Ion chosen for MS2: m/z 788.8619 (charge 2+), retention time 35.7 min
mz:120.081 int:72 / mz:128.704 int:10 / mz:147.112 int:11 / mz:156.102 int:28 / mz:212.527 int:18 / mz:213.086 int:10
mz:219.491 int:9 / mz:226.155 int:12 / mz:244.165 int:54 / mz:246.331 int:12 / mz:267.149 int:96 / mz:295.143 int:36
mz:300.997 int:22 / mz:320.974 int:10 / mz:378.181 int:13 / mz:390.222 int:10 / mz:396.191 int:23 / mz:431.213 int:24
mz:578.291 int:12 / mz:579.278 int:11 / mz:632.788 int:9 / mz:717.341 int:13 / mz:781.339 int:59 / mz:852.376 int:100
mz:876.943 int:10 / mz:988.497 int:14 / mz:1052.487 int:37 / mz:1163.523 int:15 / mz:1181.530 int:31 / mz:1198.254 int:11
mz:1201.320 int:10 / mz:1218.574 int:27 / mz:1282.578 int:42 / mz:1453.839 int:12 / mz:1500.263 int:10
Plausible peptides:
  FFTEK[+72.0211]ASDM[+15.9949]STPK (strong, 90%)
Modified residues: lactylation on K5 and oxidation on M9
Elemental formula: C69H105N15O25S
Calculated mass: 1575.7127 Da
Precursor error: -2.2 ppm
Bond coverage: 8 of 12
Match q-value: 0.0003
From protein: E3 SUMO-protein ligase RanBP2 (LOC113211681, A0A6J1SYL2)
Residues: 601-613
Observed mass: 1575.709 Da
Stretches of unproven order: S7-D8, M9-T11
Marked peaks:
120.081	Imm-F
147.112	y1
226.155	y2-H2O
244.165	y2
267.149	a2
295.143	b2
378.181	b3-H2O
396.191	b3
431.213	internal TEK[+72.0211]
579.278	y5
632.788	y11-H2O²⁺
717.341	y7-CH4SO
781.339	y7
852.376	y8
988.497	y9-CH4SO
1052.487	y9
1163.523	y10-H2O
1181.530	y10
1218.574	y11-CH4SO
1282.578	y11

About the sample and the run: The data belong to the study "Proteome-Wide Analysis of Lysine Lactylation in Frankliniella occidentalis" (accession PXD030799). Derived from Frankliniella sp. BIOUG14947-G11. The sample: material: whole insect; extract: anti-lactyllysine immunoaffinity enrichment. Digested with trypsin. The spectra come from Q Exactive HF, and fragmentation was by HCD.